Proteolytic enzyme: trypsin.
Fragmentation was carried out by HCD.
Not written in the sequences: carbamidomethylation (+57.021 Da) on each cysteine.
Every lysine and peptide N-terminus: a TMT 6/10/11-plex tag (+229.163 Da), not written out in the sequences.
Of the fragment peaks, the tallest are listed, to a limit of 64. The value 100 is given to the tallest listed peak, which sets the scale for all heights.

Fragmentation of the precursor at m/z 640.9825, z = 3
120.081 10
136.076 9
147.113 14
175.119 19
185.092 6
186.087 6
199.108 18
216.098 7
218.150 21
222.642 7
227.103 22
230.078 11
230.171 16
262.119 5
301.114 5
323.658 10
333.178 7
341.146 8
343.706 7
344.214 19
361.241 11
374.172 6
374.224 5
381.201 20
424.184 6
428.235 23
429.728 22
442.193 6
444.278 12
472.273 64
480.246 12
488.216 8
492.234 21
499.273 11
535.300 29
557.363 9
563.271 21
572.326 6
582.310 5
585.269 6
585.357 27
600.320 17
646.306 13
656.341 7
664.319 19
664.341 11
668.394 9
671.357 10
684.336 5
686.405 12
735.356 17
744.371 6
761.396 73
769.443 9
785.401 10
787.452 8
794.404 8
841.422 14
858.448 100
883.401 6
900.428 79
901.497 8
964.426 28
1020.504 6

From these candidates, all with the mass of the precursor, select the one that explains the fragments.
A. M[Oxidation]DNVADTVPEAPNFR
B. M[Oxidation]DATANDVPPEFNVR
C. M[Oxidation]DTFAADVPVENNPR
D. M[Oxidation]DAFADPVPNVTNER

Answer: B
Matches (b and y ions) = 2 for A, 12 for B, 2 for C and 3 for D.

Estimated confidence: 99%
Annotated peaks: 175.119 y1 | 535.300 y4 | 664.341 y5 | 761.396 y6 | 381.201 y6++ | 858.448 y7 | 429.728 y7++ | 492.234 b2 | 563.271 b3 | 664.319 b4 | 735.356 b5 | 964.426 b7 | 744.371 y6-NH3 | 841.422 y7-NH3 | 428.235 b2-CH4SO | 499.273 b3-CH4SO | 600.320 b4-CH4SO | 646.306 b4-H2O | 671.357 b5-CH4SO | 785.401 b6-CH4SO | 900.428 b7-CH4SO | 186.087 int. AN | 199.108 int. PE-CO | 227.103 int. PE | 230.078 int. ND | 262.119 int. FN | 301.114 int. AND | 374.172 int. PEF | 488.216 int. PEFN | 585.269 int. PPEFN | 684.336 int. PPEFNV | 120.081 F immonium | 230.171 intact tag